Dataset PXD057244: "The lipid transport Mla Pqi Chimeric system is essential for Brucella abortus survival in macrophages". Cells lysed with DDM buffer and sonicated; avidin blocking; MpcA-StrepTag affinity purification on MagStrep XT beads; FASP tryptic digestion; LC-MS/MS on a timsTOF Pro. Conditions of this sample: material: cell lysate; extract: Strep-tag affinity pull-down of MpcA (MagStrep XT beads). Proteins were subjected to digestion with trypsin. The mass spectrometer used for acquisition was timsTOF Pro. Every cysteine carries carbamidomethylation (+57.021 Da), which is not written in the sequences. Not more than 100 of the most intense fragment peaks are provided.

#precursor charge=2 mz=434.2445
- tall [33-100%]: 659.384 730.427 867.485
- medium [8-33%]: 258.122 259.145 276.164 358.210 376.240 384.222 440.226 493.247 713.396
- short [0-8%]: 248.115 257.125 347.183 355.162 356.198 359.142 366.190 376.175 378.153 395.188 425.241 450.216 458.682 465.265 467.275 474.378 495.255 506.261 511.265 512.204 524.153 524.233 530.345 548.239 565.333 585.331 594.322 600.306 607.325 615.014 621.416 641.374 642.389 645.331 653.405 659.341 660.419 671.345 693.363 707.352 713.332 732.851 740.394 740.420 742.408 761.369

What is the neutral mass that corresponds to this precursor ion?
866.474 Da, which is the difference m/z − 1.00728 multiplied by 2.

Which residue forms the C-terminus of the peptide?
R, arginine.

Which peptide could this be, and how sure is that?
1. HAGQVVTR: secure

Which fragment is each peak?
b3-H2O: 248.12
y2-NH3: 259.15
y2: 276.16
b7^2: 347.18
y3-NH3: 358.21
b4-H2O: 376.18
GQVV internal: 384.22
p-H2O^2: 425.24
b5: 493.25
y5-NH3: 585.33
y6-H2O: 641.37
y6: 659.38
b7: 693.36
y7-NH3: 713.40
y7: 730.43

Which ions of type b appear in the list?
b5 and b7.

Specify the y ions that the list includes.
y2, y6 and y7.

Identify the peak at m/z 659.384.
The peak at m/z 659.384 comes from y6, that is, the last 6 residues (GQVVTR), charge 1+.